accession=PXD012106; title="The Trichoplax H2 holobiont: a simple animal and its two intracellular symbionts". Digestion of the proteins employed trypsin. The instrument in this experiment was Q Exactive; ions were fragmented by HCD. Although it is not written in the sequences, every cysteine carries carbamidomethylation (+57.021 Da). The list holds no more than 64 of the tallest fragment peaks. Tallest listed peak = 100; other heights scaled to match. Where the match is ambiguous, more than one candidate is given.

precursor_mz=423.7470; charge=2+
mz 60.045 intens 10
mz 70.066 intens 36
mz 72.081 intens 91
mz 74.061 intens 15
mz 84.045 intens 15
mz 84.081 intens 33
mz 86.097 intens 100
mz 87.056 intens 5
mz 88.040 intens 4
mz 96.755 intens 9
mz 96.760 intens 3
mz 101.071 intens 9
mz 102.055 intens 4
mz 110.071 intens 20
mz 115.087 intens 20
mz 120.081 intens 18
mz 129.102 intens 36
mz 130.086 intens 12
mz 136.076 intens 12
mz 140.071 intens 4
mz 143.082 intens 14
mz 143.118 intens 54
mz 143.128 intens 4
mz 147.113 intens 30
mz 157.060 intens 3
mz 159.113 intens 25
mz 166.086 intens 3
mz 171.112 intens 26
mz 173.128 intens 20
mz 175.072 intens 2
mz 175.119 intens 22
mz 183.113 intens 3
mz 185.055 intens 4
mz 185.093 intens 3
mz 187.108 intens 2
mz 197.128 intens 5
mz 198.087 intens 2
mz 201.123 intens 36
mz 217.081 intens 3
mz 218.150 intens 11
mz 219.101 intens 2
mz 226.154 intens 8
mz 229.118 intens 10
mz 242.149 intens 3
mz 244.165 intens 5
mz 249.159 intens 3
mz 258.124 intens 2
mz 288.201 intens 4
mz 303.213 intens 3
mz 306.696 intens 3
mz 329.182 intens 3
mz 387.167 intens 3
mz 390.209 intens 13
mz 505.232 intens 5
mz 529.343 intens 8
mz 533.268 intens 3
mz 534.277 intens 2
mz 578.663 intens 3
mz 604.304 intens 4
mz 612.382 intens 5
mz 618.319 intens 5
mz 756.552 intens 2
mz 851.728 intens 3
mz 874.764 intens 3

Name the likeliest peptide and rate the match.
{"AVM[Oxidation]QLIR": "probable"}

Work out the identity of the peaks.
{"immonium V": 72.081, "immonium Q-NH3": 84.045, "immonium L/I": 86.097, "immonium Q": 101.071, "a2": 143.118, "b2": 171.112, "y1": 175.119, "y2": 288.201, "y4": 529.343, "y5-CH4SO": 612.382}

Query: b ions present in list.
b2.

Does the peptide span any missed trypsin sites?
No, none.